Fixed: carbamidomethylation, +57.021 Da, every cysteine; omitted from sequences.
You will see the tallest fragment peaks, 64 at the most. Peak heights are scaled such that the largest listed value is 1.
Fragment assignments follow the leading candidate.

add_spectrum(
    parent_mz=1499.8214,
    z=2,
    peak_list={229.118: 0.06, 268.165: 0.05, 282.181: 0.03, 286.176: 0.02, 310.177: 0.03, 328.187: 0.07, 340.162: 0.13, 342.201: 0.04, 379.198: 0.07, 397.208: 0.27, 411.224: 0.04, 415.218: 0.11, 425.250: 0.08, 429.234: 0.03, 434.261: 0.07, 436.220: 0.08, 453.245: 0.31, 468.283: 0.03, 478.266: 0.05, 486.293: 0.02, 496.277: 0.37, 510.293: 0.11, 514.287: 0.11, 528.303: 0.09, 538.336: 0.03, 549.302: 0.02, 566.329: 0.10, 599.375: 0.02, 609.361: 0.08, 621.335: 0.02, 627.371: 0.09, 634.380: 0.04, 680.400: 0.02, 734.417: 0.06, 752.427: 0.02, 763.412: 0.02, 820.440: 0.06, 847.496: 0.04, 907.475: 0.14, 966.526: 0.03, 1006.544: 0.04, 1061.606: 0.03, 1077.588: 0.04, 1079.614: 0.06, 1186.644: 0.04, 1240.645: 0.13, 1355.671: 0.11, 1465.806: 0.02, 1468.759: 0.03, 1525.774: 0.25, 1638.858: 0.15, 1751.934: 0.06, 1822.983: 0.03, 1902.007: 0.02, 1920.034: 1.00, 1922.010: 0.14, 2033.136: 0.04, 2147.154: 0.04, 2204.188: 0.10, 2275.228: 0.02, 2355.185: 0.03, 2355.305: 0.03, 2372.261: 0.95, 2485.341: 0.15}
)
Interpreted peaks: 434.261: y4 | 634.380: y6 | 763.412: y7 | 820.440: y8 | 907.475: y9 | 1006.544: y10 | 1077.588: y11 | 1240.645: y12 | 1355.671: y13 | 1468.759: y14 | 1525.774: y15 | 1638.858: y16 | 1751.934: y17 | 1822.983: y18 | 1920.034: y19 | 2033.136: y20 | 2147.154: y21 | 2204.188: y22 | 2275.228: y23 | 2372.261: y24 | 1186.644: y24++ | 2485.341: y25 | 229.118: b2 | 328.187: b3 | 415.218: b4 | 514.287: b5 | 627.371: b6 | 966.526: b10 | 1079.614: b11 | 1902.007: y19-H2O | 310.177: b3-H2O | 397.208: b4-H2O | 496.277: b5-H2O | 609.361: b6-H2O | 1061.606: b11-H2O | 486.293: a5 | 599.375: a6 | 268.165: VVS-H2O internal | 282.181: LPA internal | 286.176: VVS internal | 340.162: PAGN internal | 453.245: PAGNI internal
What it could be:
* EVVSVLPAGNIPALLGLDYAVSGESISTVK [99%]
Mods: none; Elemental formula: C135H224N32O44; Precursor error: +0.3 ppm; Backbone bonds with an ion: 24 of 29; Protein's organism: Nitrososphaera viennensis; Order taken from the database: E1-V2, S25-I26, S27-K30

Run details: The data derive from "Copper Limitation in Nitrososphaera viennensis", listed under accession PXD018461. The sample derives from Nitrososphaera viennensis EN76. The sample: strain: EN76; material: cells; treatment: copper limitation (TETA chelator); time: 13 days; extract: TRIzol protein extract. Protease used: trypsin. Data acquired on Q Exactive Plus. Peaks come from MaxQuant's processed lists, in which most multiply charged fragments are given as 1+.